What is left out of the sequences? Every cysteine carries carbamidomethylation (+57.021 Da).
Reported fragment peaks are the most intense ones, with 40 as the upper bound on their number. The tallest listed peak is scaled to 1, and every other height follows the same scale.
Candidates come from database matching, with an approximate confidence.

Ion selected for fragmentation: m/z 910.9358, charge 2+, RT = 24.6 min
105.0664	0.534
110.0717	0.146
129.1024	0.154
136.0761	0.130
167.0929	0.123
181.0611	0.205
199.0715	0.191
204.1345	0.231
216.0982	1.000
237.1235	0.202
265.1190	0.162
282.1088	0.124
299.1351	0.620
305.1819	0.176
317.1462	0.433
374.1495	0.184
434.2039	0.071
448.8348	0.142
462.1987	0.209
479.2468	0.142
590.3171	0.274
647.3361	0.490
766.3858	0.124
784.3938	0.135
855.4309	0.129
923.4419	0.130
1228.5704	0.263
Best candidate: no confident match
Measured neutral mass: 1819.857 Da

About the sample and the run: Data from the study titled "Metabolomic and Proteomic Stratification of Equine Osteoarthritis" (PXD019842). Sample organism: Equus caballus. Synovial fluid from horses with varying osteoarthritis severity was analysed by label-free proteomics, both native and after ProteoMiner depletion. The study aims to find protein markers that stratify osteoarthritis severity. The sample: material: synovial fluid; extract: native (no depletion). Digestion was done with trypsin. Note that the instrument was Q Exactive.